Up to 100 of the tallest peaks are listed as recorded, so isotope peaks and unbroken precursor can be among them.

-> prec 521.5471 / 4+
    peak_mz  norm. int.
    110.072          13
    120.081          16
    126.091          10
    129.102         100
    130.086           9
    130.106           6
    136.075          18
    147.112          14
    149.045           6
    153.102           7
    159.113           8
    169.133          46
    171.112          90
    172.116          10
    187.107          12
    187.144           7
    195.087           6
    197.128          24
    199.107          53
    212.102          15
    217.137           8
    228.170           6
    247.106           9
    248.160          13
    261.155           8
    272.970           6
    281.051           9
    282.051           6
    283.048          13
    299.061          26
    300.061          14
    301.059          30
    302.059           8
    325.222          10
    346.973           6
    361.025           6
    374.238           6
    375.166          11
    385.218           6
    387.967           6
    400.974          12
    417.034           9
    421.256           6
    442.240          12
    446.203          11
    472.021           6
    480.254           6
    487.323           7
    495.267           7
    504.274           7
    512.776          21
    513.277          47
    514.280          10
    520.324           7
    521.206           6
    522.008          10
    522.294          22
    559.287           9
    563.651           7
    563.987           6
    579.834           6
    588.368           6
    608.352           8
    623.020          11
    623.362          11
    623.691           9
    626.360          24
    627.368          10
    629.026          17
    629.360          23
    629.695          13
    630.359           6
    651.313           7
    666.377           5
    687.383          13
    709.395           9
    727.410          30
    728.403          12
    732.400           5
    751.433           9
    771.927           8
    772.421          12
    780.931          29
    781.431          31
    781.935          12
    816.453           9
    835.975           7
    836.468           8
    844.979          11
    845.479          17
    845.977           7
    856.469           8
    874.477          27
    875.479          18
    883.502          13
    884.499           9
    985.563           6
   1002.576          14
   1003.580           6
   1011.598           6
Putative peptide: PTPVKPNYALKFTLAGHTK
Conf.: 0.99
PTMs: none
Formula: C98H155N25O25
Monoisotopic mass: 2082.1626 Da
Explained intensity: 68%
Bonds covered: 13 of 18
Source protein: WD repeat-containing protein 5 (WDR5, P61964)
Residues whose order the peaks leave open: P1-T2, P3-V4, N7-L10
Explained peaks: 147.112 y1; 248.160 y2; 385.218 y3; 442.240 y4; 513.277 y5; 626.360 y6; 727.410 y7; 874.477 y8; 1002.576 y9; 732.400 y13^2; 780.931 y14^2; 844.979 y15^2; 563.651 y15^3; 629.026 y17^3; 472.021 y17^4; 199.107 b2; 129.102 y1-H2O; 130.086 y1-NH3; 495.267 y5-H2O; 608.352 y6-H2O; 709.395 y7-H2O; 856.469 y8-H2O; 666.377 y12-H2O^2; 771.927 y14-H2O^2; 772.421 y14-NH3^2; 835.975 y15-H2O^2; 171.112 a2; 169.133 internal PV-CO; 195.087 internal GH; 197.128 internal PV; 212.102 internal PN; 228.170 internal VK; 325.222 internal PVK; 375.166 internal PNY; 446.203 internal PNYA; 559.287 internal PNYAL; 687.383 internal PNYALK; 110.072 imm H; 120.081 imm F; 136.075 imm Y; 130.106 y1-H2O M+1; 172.116 a2 M+1; 514.280 y5 M+1; 563.987 y15^3 M+1; 627.368 y6 M+1; 629.360 y17^3 M+1; 629.695 y17^3 M+2; 781.431 y14^2 M+1; 781.935 y14^2 M+2; 845.479 y15^2 M+1; 845.977 y15^2 M+2; 875.479 y8 M+1; 1003.580 y9 M+1

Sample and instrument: Source species: Homo sapiens. Digestion enzyme: trypsin. Peptides were fragmented with HCD.